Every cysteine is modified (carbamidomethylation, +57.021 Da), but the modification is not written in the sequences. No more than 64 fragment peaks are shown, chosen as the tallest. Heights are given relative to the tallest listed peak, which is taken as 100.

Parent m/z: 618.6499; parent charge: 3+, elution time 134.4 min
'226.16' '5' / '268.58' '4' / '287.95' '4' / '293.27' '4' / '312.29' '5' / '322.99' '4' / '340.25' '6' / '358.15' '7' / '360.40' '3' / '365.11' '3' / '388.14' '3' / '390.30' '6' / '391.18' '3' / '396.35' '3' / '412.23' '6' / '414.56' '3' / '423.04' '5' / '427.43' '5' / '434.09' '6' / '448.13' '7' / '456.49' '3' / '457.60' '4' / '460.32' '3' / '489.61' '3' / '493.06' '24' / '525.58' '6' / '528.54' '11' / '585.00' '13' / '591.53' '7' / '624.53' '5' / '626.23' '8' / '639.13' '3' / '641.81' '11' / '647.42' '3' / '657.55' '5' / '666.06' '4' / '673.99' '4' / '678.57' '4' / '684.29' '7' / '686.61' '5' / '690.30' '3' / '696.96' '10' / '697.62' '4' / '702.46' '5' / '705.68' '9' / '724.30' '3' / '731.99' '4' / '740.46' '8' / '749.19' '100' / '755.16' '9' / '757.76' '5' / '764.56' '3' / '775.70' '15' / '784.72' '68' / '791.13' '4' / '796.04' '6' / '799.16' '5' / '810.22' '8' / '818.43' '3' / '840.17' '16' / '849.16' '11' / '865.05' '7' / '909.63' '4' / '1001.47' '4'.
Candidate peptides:
1) (+43.01)-DQASQLLAGTEATLGHAK: 0.85
Modifications: carbamylation on the N-terminus | Chemical formula: C77H128N24O29 | Theoretical neutral mass: 1852.9279 Da | Mass error: -0.0 ppm | Share of listed intensity explained: 50% | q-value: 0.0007 | Protein: Laminin subunit alpha-5 (LAMA5, O15230) | Protein positions: 2259-2276 | Measured neutral mass: 1852.928 Da | Order not shown by the fragments: D1-Q2, G9-A12, T13-L14, G15-K18
Peaks accounted for: 358.15 b3, 412.23 y4, 493.06 y10 2+, 528.54 y11 2+, 585.00 y12 2+, 626.23 y6, 641.81 y13 2+, 705.68 y14 2+, 749.19 y15 2+, 775.70 y16-H2O 2+, 784.72 y16 2+

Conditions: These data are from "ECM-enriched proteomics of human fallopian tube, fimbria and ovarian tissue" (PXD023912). Species of origin: Homo sapiens. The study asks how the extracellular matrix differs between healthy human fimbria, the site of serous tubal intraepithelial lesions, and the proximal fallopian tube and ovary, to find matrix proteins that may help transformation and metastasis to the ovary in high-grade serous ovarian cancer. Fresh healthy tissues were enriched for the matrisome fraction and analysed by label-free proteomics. Sequential compartmental extraction to enrich ECM; urea solubilisation, reduction, alkylation, PNGaseF deglycosylation, LysC and trypsin digestion, C18 desalting; LC-MS/MS on Q Exactive. Sample details: material: fimbria; clinical group: healthy; extract: ECM-enriched fraction. Proteolysis was carried out with trypsin. Instrument = Q Exactive. MS2 resolution: low (0.5 m/z tolerance).